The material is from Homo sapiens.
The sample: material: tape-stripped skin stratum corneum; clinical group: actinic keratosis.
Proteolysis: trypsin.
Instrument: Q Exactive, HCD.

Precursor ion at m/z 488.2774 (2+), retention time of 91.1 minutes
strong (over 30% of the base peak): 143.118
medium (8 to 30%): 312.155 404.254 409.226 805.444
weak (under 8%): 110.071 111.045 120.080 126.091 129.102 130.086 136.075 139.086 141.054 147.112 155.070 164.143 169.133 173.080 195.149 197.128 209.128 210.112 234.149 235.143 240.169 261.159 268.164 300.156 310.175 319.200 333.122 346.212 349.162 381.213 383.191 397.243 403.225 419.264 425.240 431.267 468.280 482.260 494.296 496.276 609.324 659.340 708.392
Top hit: [Carbamidomethyl]-LPVDIAYK
Match confidence: probable
Competing matches: none in contention
Modifications: carbamidomethylation on the N-terminus
Formula: C46H74N10O13
Calculated monoisotopic mass: 974.5437 Da
Precursor mass error: -3.5 ppm
Intensity explained: 73%
Bonds covered: 7 of 7
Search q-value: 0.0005
Protein: Desmoplakin (DSP, P15924)
Position in protein: 2386-2393
Protein's organism: Homo sapiens
Precursor neutral mass: 974.540 Da
Stretches of unproven order: none
Fragment annotation: 129.102 is y1-H2O, 130.086 is y1-NH3, 136.075 is imm Y, 143.118 is a1, 147.112 is y1, 169.133 is internal PV-CO, 197.128 is internal PV, 240.169 is a2, 268.164 is b2, 300.156 is internal DIA, 310.175 is y2, 312.155 is internal PVD, 381.213 is y3, 403.225 is y7(2+), 425.240 is internal PVDI, 482.260 is b4, 494.296 is y4, 496.276 is internal PVDIA, 609.324 is y5, 659.340 is internal PVDIAY, 708.392 is y6, 805.444 is y7